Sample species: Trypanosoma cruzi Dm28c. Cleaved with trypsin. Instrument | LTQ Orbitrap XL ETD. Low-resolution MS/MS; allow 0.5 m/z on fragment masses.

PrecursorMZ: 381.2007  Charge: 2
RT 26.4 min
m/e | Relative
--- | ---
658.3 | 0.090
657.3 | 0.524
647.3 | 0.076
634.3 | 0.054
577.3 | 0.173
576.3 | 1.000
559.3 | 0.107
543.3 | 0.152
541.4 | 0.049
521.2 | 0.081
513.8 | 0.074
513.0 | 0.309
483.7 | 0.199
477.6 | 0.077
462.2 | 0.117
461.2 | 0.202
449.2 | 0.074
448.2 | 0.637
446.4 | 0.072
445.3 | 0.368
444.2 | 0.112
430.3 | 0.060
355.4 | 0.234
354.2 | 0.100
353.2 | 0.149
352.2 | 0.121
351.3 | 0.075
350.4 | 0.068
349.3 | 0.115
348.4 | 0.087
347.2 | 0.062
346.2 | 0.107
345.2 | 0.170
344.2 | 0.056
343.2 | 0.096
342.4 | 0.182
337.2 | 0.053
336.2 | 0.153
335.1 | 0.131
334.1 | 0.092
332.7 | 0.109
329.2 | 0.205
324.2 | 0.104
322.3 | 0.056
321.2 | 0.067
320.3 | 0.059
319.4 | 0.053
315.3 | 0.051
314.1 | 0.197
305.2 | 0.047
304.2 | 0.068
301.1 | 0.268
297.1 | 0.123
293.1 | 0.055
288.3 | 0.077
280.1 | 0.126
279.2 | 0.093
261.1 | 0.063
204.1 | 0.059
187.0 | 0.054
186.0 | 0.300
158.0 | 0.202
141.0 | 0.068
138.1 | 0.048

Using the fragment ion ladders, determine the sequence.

For the precursor at m/z 381.2007 in charge state 2+, the neutral mass is 760.387 Da.

From the C-terminus, the y series, with water plus one proton (19.018) as its origin:
y2 204.1: +185.1 = maybe A + N, or G + K/Q; order not shown
y3 301.1: +97.0 = P
y4 448.2: +147.1 = F
y5 576.3: +128.1 = K/Q
y6 647.3: +71.0 = A
Intact peptide (MH+) less the final y ion: 114.1 = N

b ladder as read from the N-terminus, with a proton (1.007) as the base:
b2 186.0: +185.0 = maybe A + N, or G + K/Q; order not shown
b3 314.1: +128.1 = K/Q
b4 461.2: +147.1 = F
Step from the final b ion to the whole peptide (MH+ - H2O): 282.2 = a gap, left open

Together the steps give NA(K/Q)FP{185.1}, with each open stretch written as its mass.

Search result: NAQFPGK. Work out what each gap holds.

GK weighs 185.116, for the gap of 185.1.
The whole peptide comes to 760.387 Da, against 760.387 measured.

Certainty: 0.99
Assigned peaks: 158.0 is a2; 186.0 is b2; 204.1 is y2; 297.1 is b3-NH3; 301.1 is y3; 314.1 is b3; 324.2 is y6++; 444.2 is b4-NH3; 448.2 is y4; 449.2 is y4 M+1; 461.2 is b4; 559.3 is y5-NH3; 576.3 is y5; 577.3 is y5 M+1; 647.3 is y6